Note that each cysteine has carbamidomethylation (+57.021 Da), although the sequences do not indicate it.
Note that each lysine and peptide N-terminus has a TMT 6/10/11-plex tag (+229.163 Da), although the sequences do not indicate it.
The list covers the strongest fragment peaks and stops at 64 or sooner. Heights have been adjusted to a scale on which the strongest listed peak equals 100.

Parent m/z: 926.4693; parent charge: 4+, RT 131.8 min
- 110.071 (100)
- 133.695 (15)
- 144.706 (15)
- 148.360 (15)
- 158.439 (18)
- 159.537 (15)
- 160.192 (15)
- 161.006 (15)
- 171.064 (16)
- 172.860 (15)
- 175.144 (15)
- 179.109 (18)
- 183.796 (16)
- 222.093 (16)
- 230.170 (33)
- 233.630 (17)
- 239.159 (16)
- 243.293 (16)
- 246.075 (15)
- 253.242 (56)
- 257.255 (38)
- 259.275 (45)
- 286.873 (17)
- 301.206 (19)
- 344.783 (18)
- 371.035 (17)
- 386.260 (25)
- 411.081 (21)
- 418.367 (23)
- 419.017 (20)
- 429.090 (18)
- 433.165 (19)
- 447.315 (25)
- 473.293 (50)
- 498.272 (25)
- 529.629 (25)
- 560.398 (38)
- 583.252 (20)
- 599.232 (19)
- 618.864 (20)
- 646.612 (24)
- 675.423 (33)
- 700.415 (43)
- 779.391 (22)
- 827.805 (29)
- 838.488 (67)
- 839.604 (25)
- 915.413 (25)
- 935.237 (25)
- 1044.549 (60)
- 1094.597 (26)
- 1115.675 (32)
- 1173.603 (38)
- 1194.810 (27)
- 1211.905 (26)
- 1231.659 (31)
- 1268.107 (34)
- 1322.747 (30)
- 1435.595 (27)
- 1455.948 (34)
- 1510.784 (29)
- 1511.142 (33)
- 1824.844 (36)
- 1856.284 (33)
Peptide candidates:
1. GVSLNQTDENGCTPLHYAALTHQQYDLAK (probable)
PTMs: only the fixed ones | Molecular formula: C155[13C]8H254N42[15N]2O52S | Intensity explained: 33% | Bonds covered: 11 of 28 | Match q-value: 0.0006 | Protein: Poly [ADP-ribose] polymerase (MGAL_10B032600, A0A8B6CYA7) | Neutral mass: 3701.848 Da
Fragment ions: 447.315 = y2; 560.398 = y3; 675.423 = y4; 838.488 = y5; 1094.597 = y7; 1231.659 = y8; 386.260 = b2; 473.293 = b3; 700.415 = b5; 1044.549 = b8; 1173.603 = b9; 110.071 = imm(H); 230.170 = cleaved tag

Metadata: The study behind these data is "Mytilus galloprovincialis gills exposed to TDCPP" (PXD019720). The sample derives from Mytilus galloprovincialis. Sample conditions: run type: fraction series; material: gills; mixed conditions: control, solvent control (acetone) and TDCPP 10 µg/L at 7 and 28 days; extract: high pH reversed-phase peptide fraction; fraction: fraction 7. For digestion, trypsin was used. The spectra were recorded on LTQ Orbitrap Elite.